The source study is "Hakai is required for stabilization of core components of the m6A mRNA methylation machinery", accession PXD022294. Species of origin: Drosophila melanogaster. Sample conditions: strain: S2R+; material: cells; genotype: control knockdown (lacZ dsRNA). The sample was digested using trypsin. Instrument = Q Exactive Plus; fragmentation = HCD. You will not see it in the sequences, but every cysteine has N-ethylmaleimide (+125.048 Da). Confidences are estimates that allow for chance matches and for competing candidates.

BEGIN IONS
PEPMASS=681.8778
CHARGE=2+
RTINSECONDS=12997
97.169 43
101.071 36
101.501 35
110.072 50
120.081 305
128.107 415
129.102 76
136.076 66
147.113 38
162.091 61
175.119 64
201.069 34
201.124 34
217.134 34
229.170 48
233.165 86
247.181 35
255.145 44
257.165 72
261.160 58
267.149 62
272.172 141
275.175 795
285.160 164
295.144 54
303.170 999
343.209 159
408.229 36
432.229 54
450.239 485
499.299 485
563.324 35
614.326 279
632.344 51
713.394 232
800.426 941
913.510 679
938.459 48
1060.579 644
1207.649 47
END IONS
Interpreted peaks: y1 +R at 175.119, y2 +P at 272.172, y3 +A at 343.209, y5 +GV at 499.299, y6 +D at 614.326, y7 +V at 713.394, y8 +S at 800.426, y9 +L at 913.510, y10 +F at 1060.579, y11 +F at 1207.649, b2 +(ac)-LF at 303.170, b3 +F at 450.239, b4 +L at 563.324, y2-NH3 at 255.145, b2-H2O at 285.160, b3-H2O at 432.229, b5-H2O at 632.344, a1 at 128.107, a2 at 275.175, LS internal at 201.124, FL-CO internal at 233.165, FL internal at 261.160, FF-CO internal at 267.149, FF internal at 295.144, FFL internal at 408.229, immonium F at 120.081
Best match: (ac)-LFFLSVDGVAPR - leaning